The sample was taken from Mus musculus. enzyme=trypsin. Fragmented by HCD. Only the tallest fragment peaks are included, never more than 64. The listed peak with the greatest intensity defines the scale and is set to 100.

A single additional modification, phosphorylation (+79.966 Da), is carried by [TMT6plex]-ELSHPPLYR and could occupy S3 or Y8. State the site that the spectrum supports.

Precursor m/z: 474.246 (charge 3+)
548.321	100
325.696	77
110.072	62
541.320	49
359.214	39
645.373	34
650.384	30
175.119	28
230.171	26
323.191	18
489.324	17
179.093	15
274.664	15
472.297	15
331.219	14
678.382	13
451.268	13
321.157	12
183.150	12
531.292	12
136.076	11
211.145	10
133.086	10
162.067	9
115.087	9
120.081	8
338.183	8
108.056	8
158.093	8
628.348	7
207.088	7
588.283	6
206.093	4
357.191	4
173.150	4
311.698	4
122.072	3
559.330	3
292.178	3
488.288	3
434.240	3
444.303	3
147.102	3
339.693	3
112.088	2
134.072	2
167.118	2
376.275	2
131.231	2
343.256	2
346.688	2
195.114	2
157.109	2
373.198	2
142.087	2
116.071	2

Compatible with y5++ at 323.191, y4 at 548.321 and y5 at 645.373: S3. Not compatible: Y8. The modified site is S3, giving [TMT6plex]-ELS[Phospho]HPPLYR.

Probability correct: 99%
Peaks accounted for:
m/z 110.072: imm(H)
m/z 112.088: imm(R-NH3)
m/z 136.076: imm(Y)
m/z 157.109: y1-H2O
m/z 158.093: y1-NH3
m/z 167.118: internal-PP-CO
m/z 175.119: y1
m/z 183.150: internal-PL-CO
m/z 195.114: internal-PP
m/z 211.145: internal-PL
m/z 230.171: whole tag
m/z 274.664: y4++
m/z 321.157: y2-NH3
m/z 323.191: y5++
m/z 331.219: a1
m/z 338.183: y2
m/z 339.693: b4-H3PO4++
m/z 359.214: b1
m/z 434.240: y3-NH3
m/z 444.303: a2
m/z 451.268: y3
m/z 472.297: b2
m/z 531.292: y4-NH3
m/z 541.320: b3-H3PO4
m/z 548.321: y4
m/z 628.348: y5-NH3
m/z 645.373: y5
m/z 678.382: b4-H3PO4